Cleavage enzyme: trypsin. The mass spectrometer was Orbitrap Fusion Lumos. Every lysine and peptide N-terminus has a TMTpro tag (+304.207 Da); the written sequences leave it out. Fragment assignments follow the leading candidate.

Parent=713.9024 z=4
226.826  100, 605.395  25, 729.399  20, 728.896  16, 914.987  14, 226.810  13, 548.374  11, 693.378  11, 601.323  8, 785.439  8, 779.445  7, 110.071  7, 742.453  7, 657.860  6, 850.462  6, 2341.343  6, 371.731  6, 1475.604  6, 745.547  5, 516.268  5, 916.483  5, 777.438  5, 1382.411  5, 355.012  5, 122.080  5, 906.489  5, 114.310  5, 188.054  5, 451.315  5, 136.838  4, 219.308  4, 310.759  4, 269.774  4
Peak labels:
451.315,y1 +K
548.374,y2 +P
605.395,y3 +G
742.453,y4 +H
371.731,y4(2+)
779.445,b4
516.268,b6(2+) +HN(deam)
601.323,b8(2+) +GI
657.860,b9(2+) +L
693.378,b10(2+) +A
728.896,b11(2+) +A
785.439,b12(2+) +I
110.071,imm(H)
729.399,b11(2+) isotope
Possible peptides:
- FQQAHN(deam)GILAAIEEVIAHGPK | 98%
PTMs: deamidation on N6
Mass error: -1.3 ppm
Measured neutral mass: 2851.580 Da
Order not shown by the fragments: F1-A4, H5-N6, G7-I8, E13-A17